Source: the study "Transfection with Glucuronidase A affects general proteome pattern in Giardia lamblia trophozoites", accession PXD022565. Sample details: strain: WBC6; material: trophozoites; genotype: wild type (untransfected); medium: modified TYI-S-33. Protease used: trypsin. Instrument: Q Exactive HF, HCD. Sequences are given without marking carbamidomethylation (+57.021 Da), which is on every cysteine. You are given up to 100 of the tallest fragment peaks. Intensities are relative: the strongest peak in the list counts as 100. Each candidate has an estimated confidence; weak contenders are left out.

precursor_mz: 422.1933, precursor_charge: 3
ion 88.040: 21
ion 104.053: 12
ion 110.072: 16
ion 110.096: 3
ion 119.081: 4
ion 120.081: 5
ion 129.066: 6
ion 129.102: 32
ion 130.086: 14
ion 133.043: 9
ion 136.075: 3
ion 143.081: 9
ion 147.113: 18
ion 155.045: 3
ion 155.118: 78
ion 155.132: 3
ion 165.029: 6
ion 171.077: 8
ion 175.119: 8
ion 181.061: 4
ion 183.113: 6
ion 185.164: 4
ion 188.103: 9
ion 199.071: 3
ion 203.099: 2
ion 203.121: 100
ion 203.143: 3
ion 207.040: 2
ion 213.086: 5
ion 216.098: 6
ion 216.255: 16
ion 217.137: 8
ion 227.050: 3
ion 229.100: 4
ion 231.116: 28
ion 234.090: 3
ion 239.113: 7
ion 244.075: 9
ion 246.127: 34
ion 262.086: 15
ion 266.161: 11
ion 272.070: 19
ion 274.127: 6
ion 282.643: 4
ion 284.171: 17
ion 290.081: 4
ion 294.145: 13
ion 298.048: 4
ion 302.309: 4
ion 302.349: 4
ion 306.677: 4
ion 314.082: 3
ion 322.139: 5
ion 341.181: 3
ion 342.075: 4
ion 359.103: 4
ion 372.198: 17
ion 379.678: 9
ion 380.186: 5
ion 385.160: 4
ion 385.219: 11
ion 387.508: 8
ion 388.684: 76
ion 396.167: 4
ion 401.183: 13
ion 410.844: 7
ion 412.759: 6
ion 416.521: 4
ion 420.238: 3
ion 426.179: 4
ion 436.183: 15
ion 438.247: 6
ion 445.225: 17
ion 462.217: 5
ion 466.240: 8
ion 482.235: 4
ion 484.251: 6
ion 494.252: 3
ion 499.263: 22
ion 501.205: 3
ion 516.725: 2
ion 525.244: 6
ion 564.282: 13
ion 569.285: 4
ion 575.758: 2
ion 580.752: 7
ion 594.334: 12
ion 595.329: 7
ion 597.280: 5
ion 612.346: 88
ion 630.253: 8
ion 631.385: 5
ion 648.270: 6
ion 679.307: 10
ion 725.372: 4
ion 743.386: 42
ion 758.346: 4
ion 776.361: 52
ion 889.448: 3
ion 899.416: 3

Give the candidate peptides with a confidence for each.
NTCIPDKCEK
Reliability: 0.99

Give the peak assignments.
{"88.040": "imm(D)", "129.102": "y1-H2O+", "130.086": "y1-NH3+", "133.043": "imm(C(cam))", "147.113": "y1+", "188.103": "a2+", "199.071": "b2-NH3+", "216.098": "b2+", "274.127": "y4-NH3++", "282.643": "y4++", "341.181": "int PDK", "359.103": "b3-NH3+", "379.678": "y6-H2O++", "388.684": "y6++", "416.521": "p-NH3+++", "436.183": "y3+", "445.225": "y7++", "516.725": "y8-NH3++", "525.244": "y8++", "564.282": "y4+", "575.758": "y9++", "630.253": "int PDKCE", "679.307": "y5+", "758.346": "y6-H2O+", "776.361": "y6+", "889.448": "y7+"}

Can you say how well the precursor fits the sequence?
That is an error of -0.5 ppm, since the calculated m/z is 422.1935.

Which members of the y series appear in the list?
y1, y3, y4, y5, y6, y7, y8 and y9.

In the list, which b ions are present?
b2.